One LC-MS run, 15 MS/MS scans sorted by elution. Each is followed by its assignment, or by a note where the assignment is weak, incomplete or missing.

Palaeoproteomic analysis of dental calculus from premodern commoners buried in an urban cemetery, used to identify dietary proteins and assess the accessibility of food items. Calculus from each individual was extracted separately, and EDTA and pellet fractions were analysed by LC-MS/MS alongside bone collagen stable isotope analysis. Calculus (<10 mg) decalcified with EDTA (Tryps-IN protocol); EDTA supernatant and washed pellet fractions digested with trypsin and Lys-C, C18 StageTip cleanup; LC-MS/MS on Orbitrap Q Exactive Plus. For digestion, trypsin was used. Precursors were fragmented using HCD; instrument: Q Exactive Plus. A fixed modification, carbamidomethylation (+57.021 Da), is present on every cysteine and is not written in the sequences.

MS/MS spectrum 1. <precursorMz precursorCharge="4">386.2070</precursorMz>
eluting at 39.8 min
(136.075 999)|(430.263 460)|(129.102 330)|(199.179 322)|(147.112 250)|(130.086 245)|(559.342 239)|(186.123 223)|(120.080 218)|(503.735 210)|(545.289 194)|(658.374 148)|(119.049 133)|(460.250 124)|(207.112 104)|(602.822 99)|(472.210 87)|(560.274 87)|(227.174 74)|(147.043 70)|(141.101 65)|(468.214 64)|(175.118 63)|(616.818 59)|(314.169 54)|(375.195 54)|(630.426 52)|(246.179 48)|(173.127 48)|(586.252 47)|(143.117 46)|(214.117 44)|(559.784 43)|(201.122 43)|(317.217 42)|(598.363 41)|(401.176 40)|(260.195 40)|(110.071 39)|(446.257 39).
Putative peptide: YAERN[Deamidated]GGYTRIIK (45%); or YAERN[Deamidated]GGYTRILK (10%)
Leucine and isoleucine cannot be told apart here.
Assignments, assuming the first: 129.102 is y1-18; 130.086 is y1-17; 136.075 is Y immonium; 147.112 is y1; 207.112 is a2; 260.195 is y2; 401.176 is internal ERN[Deamidated]; 460.250 is y12^3; 630.426 is y5

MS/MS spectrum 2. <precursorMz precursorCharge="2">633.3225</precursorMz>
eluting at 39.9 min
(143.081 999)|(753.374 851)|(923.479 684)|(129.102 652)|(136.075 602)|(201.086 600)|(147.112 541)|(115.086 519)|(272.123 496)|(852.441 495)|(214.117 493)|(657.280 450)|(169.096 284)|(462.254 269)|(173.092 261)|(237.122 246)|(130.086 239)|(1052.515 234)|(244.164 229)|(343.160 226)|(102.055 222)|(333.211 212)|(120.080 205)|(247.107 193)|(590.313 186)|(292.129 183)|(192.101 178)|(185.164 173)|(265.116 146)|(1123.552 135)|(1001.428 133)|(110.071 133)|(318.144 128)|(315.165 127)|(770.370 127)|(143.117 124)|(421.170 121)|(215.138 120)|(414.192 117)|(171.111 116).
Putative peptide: AAAQ[Deamidated]AVYQESVK (99%)
Assignments: 102.055 is E immonium; 115.086 is a2; 129.102 is y1-18; 130.086 is y1-17; 136.075 is Y immonium; 143.081 is b2; 143.117 is internal AV-28; 147.112 is y1; 171.111 is internal AV; 173.092 is internal AQ[Deamidated]-28; 201.086 is internal AQ[Deamidated]; 214.117 is b3; 272.123 is internal AAQ[Deamidated]; 292.129 is internal YQ; 315.165 is a4; 333.211 is y3; 343.160 is b4; 414.192 is b5; 421.170 is internal YQE; 462.254 is y4; 590.313 is y5; 753.374 is y6; 852.441 is y7; 923.479 is y8; 1052.515 is y9; 1123.552 is y10

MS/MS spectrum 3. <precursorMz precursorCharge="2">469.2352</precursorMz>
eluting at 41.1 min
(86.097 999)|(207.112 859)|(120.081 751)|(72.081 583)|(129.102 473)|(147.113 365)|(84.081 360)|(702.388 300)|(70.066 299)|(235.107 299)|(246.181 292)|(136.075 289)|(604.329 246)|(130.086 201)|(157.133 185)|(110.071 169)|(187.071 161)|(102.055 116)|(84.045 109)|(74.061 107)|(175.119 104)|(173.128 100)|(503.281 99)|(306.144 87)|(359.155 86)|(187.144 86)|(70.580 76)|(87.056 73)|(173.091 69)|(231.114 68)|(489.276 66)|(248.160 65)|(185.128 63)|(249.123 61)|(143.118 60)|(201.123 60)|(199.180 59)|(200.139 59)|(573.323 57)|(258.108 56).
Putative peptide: AN[Deamidated]FTAADVK (99%)
Assignments: 72.081 is V immonium; 74.061 is T immonium; 84.081 is K-17 immonium; 120.081 is F immonium; 129.102 is y1-18; 130.086 is y1-17; 147.113 is y1; 187.071 is b2; 246.181 is y2; 258.108 is internal AAD; 306.144 is a3; 359.155 is internal TAAD; 503.281 is y5; 604.329 is y6

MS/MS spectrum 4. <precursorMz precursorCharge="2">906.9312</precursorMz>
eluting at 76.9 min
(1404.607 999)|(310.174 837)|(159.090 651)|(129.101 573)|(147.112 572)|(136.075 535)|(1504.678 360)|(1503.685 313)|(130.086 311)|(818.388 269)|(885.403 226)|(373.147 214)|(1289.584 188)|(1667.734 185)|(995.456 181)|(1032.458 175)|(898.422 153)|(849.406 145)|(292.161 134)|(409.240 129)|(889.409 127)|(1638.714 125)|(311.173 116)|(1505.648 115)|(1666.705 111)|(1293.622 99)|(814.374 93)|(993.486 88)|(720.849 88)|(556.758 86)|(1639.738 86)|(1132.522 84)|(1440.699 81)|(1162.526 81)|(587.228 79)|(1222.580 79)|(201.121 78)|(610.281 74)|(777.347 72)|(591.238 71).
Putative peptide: DAWFAARPSGTEDVYK (99%)
Assignments: 129.101 is y1-18; 130.086 is y1-17; 136.075 is Y immonium; 147.112 is y1; 159.090 is W immonium; 292.161 is y2-18; 310.174 is y2; 373.147 is b3; 409.240 is y3; 587.228 is internal PSGTED; 720.849 is y13^2; 818.388 is b7; 849.406 is y15^2; 898.422 is y8; 995.456 is y9; 1222.580 is y11; 1289.584 is b12; 1293.622 is y12; 1404.607 is b13; 1440.699 is y13; 1503.685 is b14; 1504.678 is b14 M+1; 1666.705 is b15

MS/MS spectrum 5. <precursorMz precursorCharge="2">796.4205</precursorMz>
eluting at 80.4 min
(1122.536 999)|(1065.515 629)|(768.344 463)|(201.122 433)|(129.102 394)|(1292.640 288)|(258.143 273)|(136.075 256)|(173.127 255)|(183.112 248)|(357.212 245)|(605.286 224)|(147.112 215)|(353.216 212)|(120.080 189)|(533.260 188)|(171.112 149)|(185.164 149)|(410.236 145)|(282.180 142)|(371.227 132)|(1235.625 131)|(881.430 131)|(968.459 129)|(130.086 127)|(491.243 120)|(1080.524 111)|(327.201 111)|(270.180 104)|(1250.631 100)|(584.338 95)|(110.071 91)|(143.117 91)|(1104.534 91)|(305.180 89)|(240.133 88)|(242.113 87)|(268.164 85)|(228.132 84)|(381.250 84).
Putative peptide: IVQ[Deamidated]GLEIDDFSRAK (35%)
Assignments: 120.080 is F immonium; 129.102 is y1-18; 130.086 is y1-17; 147.112 is y1; 185.164 is a2; 201.122 is y2-17; 1080.524 is y9; 1250.631 is y11

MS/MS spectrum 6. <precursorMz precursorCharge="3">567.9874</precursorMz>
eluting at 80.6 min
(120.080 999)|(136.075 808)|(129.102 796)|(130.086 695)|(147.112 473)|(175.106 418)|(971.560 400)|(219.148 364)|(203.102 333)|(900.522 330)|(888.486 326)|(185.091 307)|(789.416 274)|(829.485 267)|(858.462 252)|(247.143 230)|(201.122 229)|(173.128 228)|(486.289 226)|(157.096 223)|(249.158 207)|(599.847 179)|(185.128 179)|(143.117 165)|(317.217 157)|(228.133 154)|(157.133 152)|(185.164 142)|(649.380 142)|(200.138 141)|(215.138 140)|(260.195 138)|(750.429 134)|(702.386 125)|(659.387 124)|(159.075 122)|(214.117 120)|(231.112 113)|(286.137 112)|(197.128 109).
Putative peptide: TTTTVNLAAGLARN[Deamidated]GLK (98%)
Assignments: 129.102 is y1-18; 130.086 is y1-17; 147.112 is y1; 157.133 is internal LA-28; 173.128 is internal TV-28; 175.106 is a2; 185.091 is b2-18; 185.128 is internal LA; 200.138 is internal NL-28; 201.122 is internal TV; 203.102 is b2; 214.117 is internal VN; 228.133 is internal NL; 260.195 is y2; 286.137 is b3-18; 317.217 is y3; 599.847 is y12^2; 649.380 is y13^2; 659.387 is y6; 750.429 is y15^2; 829.485 is y8; 900.522 is y9; 971.560 is y10

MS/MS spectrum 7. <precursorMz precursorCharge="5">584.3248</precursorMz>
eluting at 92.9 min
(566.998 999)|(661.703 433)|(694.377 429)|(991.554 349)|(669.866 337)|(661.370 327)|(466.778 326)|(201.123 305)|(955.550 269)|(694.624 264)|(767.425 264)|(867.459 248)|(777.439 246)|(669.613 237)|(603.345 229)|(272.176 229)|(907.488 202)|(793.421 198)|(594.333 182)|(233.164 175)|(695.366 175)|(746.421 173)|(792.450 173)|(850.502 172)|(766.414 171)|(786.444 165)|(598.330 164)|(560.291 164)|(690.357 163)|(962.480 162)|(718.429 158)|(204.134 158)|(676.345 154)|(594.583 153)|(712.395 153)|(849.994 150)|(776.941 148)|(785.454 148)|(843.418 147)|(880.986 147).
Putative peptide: unknown

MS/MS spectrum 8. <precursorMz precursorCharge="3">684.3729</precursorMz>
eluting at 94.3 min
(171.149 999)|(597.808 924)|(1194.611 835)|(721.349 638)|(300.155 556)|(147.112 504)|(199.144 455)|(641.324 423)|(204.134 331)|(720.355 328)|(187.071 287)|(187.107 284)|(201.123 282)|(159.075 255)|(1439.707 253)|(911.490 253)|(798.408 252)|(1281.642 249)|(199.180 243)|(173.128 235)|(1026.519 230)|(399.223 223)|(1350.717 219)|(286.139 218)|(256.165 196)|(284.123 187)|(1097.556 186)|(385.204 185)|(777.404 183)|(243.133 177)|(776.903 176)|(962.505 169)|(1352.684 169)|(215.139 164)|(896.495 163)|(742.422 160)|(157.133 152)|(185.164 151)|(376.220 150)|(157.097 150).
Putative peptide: VVGELISASPADLDHAVASAK with an M+1 precursor (90%)
Assignments: 147.112 is y1; 157.097 is internal VG; 159.075 is internal SA; 171.149 is a2; 187.071 is internal GE; 199.144 is b2; 201.123 is y2-17; 215.139 is internal EL-28; 243.133 is internal EL; 256.165 is b3; 284.123 is internal PAD; 286.139 is internal VGE; 300.155 is internal GEL; 376.220 is y4; 385.204 is b4; 399.223 is internal VGEL; 597.808 is y12^2; 641.324 is y13^2; 720.355 is y15^2; 776.903 is y16^2; 777.404 is y16^2 M+1; 798.408 is y8; 911.490 is y9; 1026.519 is y10; 1097.556 is y11; 1194.611 is y12; 1281.642 is y13; 1352.684 is y14; 1439.707 is y15

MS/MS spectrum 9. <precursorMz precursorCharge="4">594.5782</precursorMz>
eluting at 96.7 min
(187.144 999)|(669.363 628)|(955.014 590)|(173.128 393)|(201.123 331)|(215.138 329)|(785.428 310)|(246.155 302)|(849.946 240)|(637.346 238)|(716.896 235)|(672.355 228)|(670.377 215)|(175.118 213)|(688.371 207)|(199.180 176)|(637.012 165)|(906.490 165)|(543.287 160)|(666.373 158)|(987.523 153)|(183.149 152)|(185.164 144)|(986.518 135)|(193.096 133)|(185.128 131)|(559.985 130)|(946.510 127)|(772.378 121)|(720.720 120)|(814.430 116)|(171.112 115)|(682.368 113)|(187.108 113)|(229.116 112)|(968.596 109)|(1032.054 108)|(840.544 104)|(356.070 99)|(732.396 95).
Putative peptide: TIPGPPIEHTFTRLGLTPAEAR with an M+1 precursor (99%)
Assignments: 171.112 is internal LG; 175.118 is y1; 187.144 is a2; 215.138 is b2; 246.155 is y2; 543.287 is y5; 637.012 is y17^3; 637.346 is y17^3 M+1; 666.373 is y12^2; 669.363 is y18^3; 688.371 is y19^3; 716.896 is y13^2; 720.720 is y20^3; 785.428 is y14^2; 849.946 is y15^2; 906.490 is y16^2; 946.510 is y17-17^2; 955.014 is y17^2; 1032.054 is y19^2

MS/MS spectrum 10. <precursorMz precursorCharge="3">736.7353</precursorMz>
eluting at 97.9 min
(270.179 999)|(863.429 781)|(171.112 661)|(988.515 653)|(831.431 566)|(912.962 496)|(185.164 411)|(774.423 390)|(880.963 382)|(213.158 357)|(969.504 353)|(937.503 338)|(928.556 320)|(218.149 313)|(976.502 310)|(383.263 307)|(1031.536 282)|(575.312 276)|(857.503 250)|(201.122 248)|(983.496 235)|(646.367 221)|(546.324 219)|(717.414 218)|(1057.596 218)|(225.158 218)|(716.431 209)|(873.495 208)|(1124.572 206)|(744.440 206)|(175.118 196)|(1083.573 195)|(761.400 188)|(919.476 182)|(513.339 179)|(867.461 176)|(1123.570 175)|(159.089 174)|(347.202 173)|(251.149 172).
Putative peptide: GIVLVGM[Oxidation]GERSTFQAVSQIAK with an M+1 precursor (90%)
Assignments: 171.112 is b2; 185.164 is internal IV-28; 201.122 is y2-17; 213.158 is internal IV; 218.149 is y2; 270.179 is b3; 383.263 is b4; 546.324 is y5; 716.431 is y7; 761.400 is y14^2; 831.431 is b16^2; 863.429 is y16^2; 880.963 is y17-64^2; 912.962 is y17^2; 937.503 is y18-64^2; 969.504 is y18^2

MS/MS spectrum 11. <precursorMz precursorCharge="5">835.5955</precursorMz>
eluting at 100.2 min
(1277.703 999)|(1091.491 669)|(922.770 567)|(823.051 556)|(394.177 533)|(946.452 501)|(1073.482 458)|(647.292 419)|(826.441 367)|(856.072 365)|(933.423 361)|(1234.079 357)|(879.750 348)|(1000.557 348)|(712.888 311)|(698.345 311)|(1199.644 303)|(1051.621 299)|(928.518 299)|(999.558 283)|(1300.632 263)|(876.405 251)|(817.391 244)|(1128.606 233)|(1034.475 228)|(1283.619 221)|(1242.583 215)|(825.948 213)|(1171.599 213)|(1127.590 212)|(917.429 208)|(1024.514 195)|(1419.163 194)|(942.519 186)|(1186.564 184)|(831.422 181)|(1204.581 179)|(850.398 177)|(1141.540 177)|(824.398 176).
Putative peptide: FHSEVFGWRELHREVNEEQGVAEAMIGTGTQGEENAK with an M+2 precursor (90%)
Assignments: 647.292 is y6; 823.051 is b20^3; 856.072 is b21^3; 876.405 is y8; 879.750 is b22^3; 922.770 is b23^3; 933.423 is y9; 946.452 is b24^3; 1034.475 is y10; 1073.482 is y11-18; 1091.491 is y11; 1141.540 is b18^2; 1186.564 is y12-18; 1204.581 is y12; 1234.079 is b20^2; 1283.619 is b21^2; 1419.163 is b24^2

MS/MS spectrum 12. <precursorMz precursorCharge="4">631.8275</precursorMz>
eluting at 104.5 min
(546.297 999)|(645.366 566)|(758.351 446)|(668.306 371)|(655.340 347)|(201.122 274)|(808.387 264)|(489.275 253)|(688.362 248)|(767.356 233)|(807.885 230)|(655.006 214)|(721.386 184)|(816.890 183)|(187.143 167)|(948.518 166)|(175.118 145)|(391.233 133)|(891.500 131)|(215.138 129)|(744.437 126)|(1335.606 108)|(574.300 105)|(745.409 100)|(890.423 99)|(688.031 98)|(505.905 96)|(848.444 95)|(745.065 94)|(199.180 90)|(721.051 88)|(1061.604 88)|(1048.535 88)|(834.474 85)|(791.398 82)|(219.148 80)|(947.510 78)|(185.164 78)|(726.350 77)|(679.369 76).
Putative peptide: VM[Oxidation]HEYERLFNPTVFVVGGGISR with an M+1 precursor (90%)
Assignments: 175.118 is y1; 201.122 is internal TV; 489.275 is y5; 546.297 is y6; 645.366 is y7; 668.306 is b10^2; 744.437 is y8; 758.351 is b12-18^2; 767.356 is b12^2; 807.885 is b13-18^2; 808.387 is b13-17^2; 816.890 is b13^2; 890.423 is b14^2; 891.500 is y9; 1335.606 is b10

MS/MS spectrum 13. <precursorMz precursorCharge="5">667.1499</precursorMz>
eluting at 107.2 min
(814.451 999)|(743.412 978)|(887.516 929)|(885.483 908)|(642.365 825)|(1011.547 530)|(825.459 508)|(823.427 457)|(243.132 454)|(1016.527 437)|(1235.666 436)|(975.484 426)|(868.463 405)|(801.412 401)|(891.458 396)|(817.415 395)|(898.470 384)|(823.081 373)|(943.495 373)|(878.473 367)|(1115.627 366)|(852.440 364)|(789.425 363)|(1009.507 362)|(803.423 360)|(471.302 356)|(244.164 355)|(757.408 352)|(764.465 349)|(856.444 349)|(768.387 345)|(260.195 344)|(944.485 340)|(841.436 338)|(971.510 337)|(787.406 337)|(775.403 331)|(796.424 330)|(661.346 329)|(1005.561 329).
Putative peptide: ELWAERIELLKPYQVNAEMMAATGNPRAK with an M+2 precursor (85%)
Assignments: 243.132 is b2; 471.302 is y4; 642.365 is y6; 743.412 is y7; 814.451 is y8; 868.463 is y9-17; 885.483 is y9; 898.470 is b7; 1009.507 is b8-18; 1016.527 is y10; 1235.666 is b10-18

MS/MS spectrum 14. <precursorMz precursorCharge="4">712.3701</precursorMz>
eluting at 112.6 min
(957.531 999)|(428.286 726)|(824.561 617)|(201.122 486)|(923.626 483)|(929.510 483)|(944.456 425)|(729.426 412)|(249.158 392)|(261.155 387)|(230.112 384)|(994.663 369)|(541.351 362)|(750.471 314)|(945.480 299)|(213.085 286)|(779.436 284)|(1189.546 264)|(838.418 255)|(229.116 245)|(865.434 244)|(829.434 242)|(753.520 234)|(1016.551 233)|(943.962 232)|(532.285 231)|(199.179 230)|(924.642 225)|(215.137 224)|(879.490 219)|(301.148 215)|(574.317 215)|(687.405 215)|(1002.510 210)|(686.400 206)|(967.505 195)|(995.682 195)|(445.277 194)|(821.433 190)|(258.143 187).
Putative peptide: ASRLITSLDPDTYADHASEIIEAINK with an M+3 precursor (90%)
Assignments: 261.155 is y2; 445.277 is y4; 541.351 is b5; 574.317 is y5; 687.405 is y6; 729.426 is b7; 943.962 is y17^2; 944.456 is y17^2 M+1; 957.531 is b9; 1016.551 is y9

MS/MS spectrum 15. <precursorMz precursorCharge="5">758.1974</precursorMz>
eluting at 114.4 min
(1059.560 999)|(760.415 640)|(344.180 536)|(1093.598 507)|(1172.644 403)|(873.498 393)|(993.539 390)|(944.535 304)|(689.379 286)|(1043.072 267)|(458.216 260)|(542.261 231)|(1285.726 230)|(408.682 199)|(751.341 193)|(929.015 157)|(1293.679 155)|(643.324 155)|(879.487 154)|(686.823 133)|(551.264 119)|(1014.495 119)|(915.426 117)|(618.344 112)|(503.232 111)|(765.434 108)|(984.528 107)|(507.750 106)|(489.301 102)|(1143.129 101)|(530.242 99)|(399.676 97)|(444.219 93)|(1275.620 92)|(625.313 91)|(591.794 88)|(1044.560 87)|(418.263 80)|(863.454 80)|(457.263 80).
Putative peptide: HIDHPSEVVSVGDEVTVEVLDVDLDRERVSLSLK with an M+1 precursor (90%)
Assignments: 399.676 is b7-18^2; 408.682 is b7^2; 458.216 is b8^2; 503.232 is b4; 507.750 is b9^2; 542.261 is b10-18^2; 551.264 is b10^2; 591.794 is b11-18^2; 686.823 is b13^2; 751.341 is b14^2; 765.434 is y13^2; 879.487 is y15^2; 915.426 is b8; 929.015 is y16^2; 984.528 is y17-18^2; 993.539 is y17^2; 1014.495 is b9; 1043.072 is y18^2; 1093.598 is y19^2; 1143.129 is y20^2; 1293.679 is y23^2